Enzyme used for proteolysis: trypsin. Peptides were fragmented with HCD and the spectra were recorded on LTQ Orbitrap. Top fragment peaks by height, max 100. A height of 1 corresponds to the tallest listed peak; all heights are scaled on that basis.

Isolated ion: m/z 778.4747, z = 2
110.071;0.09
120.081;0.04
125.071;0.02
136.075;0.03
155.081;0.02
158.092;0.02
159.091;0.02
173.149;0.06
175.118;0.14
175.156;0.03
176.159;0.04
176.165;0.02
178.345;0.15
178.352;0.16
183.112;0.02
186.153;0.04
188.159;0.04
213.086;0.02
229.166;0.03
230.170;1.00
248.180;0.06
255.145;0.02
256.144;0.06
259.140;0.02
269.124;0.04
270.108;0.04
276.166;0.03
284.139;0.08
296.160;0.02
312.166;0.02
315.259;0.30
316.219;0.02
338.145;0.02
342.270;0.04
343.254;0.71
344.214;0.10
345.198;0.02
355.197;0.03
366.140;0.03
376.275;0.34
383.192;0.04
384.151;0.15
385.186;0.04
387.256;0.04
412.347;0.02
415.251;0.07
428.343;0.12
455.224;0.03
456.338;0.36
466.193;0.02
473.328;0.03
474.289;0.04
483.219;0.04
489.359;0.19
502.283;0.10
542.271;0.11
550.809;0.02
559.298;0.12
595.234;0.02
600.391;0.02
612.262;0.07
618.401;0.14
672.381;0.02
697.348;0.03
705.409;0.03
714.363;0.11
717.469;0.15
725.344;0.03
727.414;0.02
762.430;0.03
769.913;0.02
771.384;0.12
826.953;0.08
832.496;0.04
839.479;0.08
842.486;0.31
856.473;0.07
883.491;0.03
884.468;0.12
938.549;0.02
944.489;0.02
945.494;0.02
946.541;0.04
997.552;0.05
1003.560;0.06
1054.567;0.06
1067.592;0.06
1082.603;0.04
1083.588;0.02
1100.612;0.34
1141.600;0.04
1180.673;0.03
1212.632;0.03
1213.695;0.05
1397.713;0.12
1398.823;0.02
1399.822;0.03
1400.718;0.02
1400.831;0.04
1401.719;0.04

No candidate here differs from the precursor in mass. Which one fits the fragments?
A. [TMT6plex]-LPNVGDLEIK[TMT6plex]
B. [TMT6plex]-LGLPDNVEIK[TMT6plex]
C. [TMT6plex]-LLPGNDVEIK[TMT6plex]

It is C, [TMT6plex]-LLPGNDVEIK[TMT6plex]. Match counts for b and y ions: 8 for A, 11 for B and 17 for C.

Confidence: very high, 99%
Explained peaks:
230.170 tag ion
269.124 int PGN
315.259 a(1)
343.254 b(1)
376.275 y(1)
384.151 int PGND
428.343 a(2)
456.338 b(2)
483.219 int PGNDV
489.359 y(2)
502.283 y(7)++
550.809 y(8)++
600.391 y(3)-H2O
612.262 int PGNDVE
618.401 y(3)
717.469 y(4)
832.496 y(5)
839.479 b(6)
938.549 b(7)
946.541 y(6)
1003.560 y(7)
1067.592 b(8)
1082.603 y(8)-H2O
1083.588 y(8)-NH3
1100.612 y(8)
1180.673 b(9)
1213.695 y(9)